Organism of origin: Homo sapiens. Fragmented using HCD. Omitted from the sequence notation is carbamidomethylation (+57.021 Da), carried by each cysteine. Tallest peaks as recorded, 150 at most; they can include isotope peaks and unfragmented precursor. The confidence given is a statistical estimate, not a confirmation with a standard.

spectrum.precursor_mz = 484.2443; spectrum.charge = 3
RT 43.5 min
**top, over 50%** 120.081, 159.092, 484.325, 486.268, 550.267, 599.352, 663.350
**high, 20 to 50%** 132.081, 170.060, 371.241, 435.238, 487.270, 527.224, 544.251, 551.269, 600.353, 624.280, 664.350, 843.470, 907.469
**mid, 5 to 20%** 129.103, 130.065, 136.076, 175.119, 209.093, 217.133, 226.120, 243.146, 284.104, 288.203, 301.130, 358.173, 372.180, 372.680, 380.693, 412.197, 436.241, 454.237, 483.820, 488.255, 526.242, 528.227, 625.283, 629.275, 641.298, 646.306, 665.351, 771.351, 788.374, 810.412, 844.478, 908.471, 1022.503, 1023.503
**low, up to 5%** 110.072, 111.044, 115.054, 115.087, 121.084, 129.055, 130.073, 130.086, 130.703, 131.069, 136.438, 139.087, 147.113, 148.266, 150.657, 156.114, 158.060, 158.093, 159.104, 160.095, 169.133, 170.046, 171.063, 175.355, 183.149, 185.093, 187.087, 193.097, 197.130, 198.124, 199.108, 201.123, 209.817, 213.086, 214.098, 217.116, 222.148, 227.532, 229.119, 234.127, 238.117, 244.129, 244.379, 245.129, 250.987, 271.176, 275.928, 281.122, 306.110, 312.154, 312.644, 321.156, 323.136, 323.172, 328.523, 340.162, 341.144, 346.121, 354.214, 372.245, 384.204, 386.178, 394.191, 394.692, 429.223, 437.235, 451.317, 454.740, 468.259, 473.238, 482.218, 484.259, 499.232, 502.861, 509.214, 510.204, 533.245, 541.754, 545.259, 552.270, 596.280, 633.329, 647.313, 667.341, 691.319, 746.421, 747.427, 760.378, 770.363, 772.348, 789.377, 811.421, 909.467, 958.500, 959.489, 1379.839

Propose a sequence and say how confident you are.
WNKDPFLDM[Oxidation]IR (confident, 99%)

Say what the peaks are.
y4	550.267
y5	663.350
y4-CH4SO	486.268
imm(F)	120.081
y5-CH4SO	599.352
imm(W)	159.092
b4-NH3	527.224
y3-CH4SO	371.241
y7-CH4SO	843.470
y7	907.469
y4 13C	551.269
y3	435.238
y5 13C	664.350
b5-NH3	624.280
b4	544.251
y5-CH4SO 13C	600.353
y4-CH4SO 13C	487.270
y1	175.119
y7 13C	908.471
int. PF-CO	217.133
b2-NH3	284.104
b5	641.298
y7-CH4SO 13C	844.478
b4-NH3 13C	528.227
int. NKD	358.173
b3-NH3	412.197
y6	810.412
y2	288.203
b6	788.374
y8	1022.503
b4-H2O	526.242
b6-NH3	771.351
y7²⁺	454.237
b5-NH3 13C	625.283
b2	301.130
int. NK	243.146
y3 13C	436.241
y8 13C	1023.503
y5 13C2	665.351
int. PF	245.129
imm(W) 13C	160.095
b5-NH3²⁺	312.644
y4 13C2	552.270
y9³⁺	384.204
y7 13C2	909.467
b4 13C	545.259
y2-NH3	271.176
y8-CH4SO	958.500
b6 13C	789.377
b6-H2O	770.363
y6 13C	811.421
b3	429.223
y3-CH4SO 13C	372.245
b6-NH3 13C	772.348
y7²⁺ 13C	454.740
y6-CH4SO	746.421
b5²⁺	321.156
imm(F) 13C	121.084
int. DP	213.086
int. KD	244.129
int. LD-CO	201.123
b6²⁺	394.692
int. DPFL	473.238
b5-H2O²⁺	312.154
b6-NH3²⁺	386.178
y4-NH3	533.245
a6	760.378
int. DP-CO	185.093
y5-H2O²⁺	323.172
int. LD	229.119
y1-NH3	158.093